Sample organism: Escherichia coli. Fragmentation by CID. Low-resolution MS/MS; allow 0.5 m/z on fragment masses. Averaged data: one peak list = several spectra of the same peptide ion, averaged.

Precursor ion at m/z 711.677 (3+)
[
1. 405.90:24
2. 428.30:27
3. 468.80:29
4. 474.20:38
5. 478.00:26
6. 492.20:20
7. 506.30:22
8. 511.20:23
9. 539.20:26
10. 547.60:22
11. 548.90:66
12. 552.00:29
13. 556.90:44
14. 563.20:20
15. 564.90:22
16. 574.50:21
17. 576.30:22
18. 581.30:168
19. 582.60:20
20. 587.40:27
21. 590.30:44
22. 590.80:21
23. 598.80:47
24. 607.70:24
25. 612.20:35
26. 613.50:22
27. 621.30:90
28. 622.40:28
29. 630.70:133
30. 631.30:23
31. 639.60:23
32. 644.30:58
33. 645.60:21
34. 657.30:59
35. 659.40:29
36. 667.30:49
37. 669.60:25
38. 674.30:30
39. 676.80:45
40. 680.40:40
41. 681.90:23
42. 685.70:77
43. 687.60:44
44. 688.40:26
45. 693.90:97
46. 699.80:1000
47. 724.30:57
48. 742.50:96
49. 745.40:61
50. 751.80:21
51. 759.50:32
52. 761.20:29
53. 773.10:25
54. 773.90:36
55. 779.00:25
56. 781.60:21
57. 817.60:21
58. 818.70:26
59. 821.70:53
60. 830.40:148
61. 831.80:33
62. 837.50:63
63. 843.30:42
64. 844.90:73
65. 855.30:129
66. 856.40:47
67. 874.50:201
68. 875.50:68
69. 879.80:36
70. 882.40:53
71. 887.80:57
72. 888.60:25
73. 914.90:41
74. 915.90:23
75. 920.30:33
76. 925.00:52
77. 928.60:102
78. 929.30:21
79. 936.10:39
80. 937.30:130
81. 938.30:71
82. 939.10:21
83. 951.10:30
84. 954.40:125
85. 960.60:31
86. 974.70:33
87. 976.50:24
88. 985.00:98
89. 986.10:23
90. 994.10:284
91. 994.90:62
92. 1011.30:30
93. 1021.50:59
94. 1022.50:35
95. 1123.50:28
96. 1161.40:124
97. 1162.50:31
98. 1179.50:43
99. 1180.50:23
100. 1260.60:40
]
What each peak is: b18 2+ at 994.10 | y8 at 874.50 | y11-H2O 2+ at 581.30 | b15 2+ at 830.40 | b11 2+ or y12-H2O 2+ at 630.70 | b17 2+ or b8-NH3 at 937.30 | b7 at 855.30 | b8 at 954.40 | b17-H2O 2+ at 928.60 | b18-H2O 2+ at 985.00 | b11-H2O 2+ at 621.30 | y8 M+1 at 875.50 | y9 at 1021.50 | y6 at 644.30 | b6-H2O at 724.30 | y11 at 1179.50 | y4 at 474.20 | y9 M+1 at 1022.50 | y7 at 759.50 | y5 at 587.40 | y11 M+1 at 1180.50
Assignment: EHSQMEIVGTFDDGLDVLK (confident)
Theoretical neutral mass: 2132.0096 Da; Explained intensity: 34%; Backbone bonds with an ion: 9 of 18